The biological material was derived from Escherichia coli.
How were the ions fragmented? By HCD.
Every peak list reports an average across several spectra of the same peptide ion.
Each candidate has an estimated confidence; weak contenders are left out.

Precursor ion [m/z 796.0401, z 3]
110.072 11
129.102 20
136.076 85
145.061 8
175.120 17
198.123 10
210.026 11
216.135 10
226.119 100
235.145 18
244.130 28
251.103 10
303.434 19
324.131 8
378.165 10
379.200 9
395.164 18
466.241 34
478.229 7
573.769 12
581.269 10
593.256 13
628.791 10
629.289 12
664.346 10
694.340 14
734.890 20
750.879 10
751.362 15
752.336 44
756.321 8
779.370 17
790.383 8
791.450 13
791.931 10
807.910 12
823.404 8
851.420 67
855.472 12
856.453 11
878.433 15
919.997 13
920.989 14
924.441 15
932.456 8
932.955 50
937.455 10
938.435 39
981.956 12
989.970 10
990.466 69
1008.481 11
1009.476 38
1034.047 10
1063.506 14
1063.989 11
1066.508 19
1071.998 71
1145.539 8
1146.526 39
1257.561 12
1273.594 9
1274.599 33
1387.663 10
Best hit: GSVYDYSNLIQHASVGNN(+0.98)QYR (confidence 95%)
Mods: deamidation on N18 | Molecular formula: C103H152N30O36 | Monoisotopic mass: 2385.0986 Da | Order not shown by the fragments: G1-S2, Y6-S7, S14-V15, G16-N17, Q19-Y20
Ion assignments: 175.120 [y1] | 466.241 [y3] | 581.269 [y4] | 752.336 [y6] | 938.435 [y8] | 1009.476 [y9] | 1146.526 [y10] | 573.769 [y10^2] | 1274.599 [y11] | 1387.663 [y12] | 694.340 [y12^2] | 750.879 [y13^2] | 807.910 [y14^2] | 932.955 [y16^2] | 990.466 [y17^2] | 1071.998 [y18^2] | 145.061 [b2] | 244.130 [b3] | 1257.561 [y11-17] | 628.791 [y11-18^2] | 629.289 [y11-17^2] | 924.441 [y16-17^2] | 981.956 [y17-17^2] | 226.119 [b3-18] | 216.135 [a3] | 251.103 [internal YS] | 378.165 [internal VYD] | 478.229 [internal YSNL] | 110.072 [imm. H] | 136.076 [imm. Y]